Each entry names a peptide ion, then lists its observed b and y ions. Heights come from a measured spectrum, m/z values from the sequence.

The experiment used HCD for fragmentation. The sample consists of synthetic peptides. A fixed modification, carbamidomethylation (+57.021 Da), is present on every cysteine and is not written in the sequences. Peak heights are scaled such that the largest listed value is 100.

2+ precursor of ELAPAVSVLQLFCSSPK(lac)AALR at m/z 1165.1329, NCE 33
[175.119,39] <y1>
[243.134,40] <b2>
[288.203,17] <y2>
[314.171,16] <b3>
[359.240,37] <y3>
[411.224,30] <b4>
[430.277,24] <y4>
[482.261,54] <b5>
[581.329,37] <b6>
[668.361,12] <b7>
[727.446,100] <y6>
[767.430,10] <b8>
[814.478,67] <y7>
[880.514,9] <b9>
[901.510,66] <y8>
[1008.572,9] <b10>

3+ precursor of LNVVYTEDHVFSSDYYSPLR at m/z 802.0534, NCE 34
[175.119,19] <y1>
[228.134,100] <b2>
[288.203,2] <y2>
[327.203,31] <b3>
[385.256,11] <y3>
[426.271,3] <b4>
[472.288,11] <y4>
[635.351,11] <y5>
[735.854,8] <y12++>
[793.368,6] <y13++>
[798.414,24] <y6>
[857.889,2] <y14++>
[908.413,10] <y15++>
[913.441,9] <y7>
[989.945,20] <y16++>
[1000.473,12] <y8>
[1039.479,16] <y17++>
[1071.510,2] <b9>
[1087.505,26] <y9>
[1089.013,7] <y18++>
[1146.034,4] <y19++>
[1234.574,72] <y10>
[1333.642,27] <y11>
[1470.701,7] <y12>
[1585.728,6] <y13>

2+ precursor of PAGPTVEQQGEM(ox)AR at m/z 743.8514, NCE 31
[169.097,66] <b2>
[175.119,61] <y1>
[226.119,71] <b3>
[246.156,20] <y2>
[323.171,8] <b4>
[393.191,20] <y3>
[424.219,10] <b5>
[522.234,12] <y4>
[523.287,17] <b6>
[532.245,2] <y9++>
[579.255,63] <y5>
[582.769,1] <y10++>
[631.296,59] <y11++>
[652.330,16] <b7>
[659.806,48] <y12++>
[695.325,20] <y13++>
[707.314,27] <y6>
[780.389,9] <b8>
[835.373,63] <y7>
[908.447,7] <b9>
[964.415,100] <y8>
[965.469,1] <b10>
[1063.484,35] <y9>
[1094.511,4] <b11>
[1164.531,16] <y10>
[1261.584,27] <y11>
[1318.606,42] <y12>
[1389.643,15] <y13>